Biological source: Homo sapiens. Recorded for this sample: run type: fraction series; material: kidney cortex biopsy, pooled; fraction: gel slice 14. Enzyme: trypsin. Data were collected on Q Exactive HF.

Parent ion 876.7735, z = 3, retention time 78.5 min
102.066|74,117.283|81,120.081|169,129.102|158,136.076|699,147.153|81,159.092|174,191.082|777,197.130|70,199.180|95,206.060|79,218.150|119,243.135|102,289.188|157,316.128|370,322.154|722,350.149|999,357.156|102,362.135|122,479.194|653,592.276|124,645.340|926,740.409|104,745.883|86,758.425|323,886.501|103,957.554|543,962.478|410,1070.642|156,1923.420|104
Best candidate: YWELIYEDSMDLIAKLPC(+57.02)VAAK, probability 99%
Error: -1.1 ppm
Matched intensity: 76%
Bonds covered: 10 of 21
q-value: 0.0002
Source protein: Citrate synthase, mitochondrial (CS, O75390)
Observed mass: 2627.299 Da
Annotated peaks: y1-H2O at 129.10; immonium Y at 136.08; immonium W at 159.09; y2 at 218.15; EL internal at 243.14; y3 at 289.19; WE internal at 316.13; a2 at 322.15; b2 at 350.15; b3 at 479.19; b4 at 592.28; y6 at 645.34; y7 at 758.43; y9 at 957.55; y17 2+ at 962.48; y10 at 1070.64